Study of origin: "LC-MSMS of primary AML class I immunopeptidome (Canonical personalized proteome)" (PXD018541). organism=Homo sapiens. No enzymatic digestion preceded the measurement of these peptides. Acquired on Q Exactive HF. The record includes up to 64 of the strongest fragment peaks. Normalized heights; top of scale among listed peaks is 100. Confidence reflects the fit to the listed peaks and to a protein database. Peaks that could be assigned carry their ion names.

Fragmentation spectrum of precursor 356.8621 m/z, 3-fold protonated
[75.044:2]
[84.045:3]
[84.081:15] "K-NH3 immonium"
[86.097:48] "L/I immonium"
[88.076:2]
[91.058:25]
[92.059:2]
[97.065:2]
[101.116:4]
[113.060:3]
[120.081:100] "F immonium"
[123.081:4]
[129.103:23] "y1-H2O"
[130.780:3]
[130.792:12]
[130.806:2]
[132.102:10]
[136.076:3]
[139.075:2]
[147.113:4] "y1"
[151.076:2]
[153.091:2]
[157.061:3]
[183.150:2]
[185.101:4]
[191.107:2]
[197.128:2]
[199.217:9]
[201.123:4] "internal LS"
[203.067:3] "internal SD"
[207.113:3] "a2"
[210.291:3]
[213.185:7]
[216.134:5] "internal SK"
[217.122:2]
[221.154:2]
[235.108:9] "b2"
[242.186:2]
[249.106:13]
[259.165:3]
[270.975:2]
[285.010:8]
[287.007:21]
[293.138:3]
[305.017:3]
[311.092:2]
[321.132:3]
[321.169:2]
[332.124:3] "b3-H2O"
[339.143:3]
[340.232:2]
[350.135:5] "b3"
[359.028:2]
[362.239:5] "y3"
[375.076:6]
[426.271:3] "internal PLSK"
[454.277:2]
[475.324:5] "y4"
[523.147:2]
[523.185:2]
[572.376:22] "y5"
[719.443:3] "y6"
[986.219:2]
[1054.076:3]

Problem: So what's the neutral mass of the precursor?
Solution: From (m/z − 1.00728) × 3 we get 1067.564 Da.

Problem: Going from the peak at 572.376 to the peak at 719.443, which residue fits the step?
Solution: The gap comes to 147.067. The residue that fits is phenylalanine (F), residue mass 147.068.

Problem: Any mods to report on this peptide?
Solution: No modification to report.

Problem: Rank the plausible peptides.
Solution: FSDFPLSKK
ID confidence: high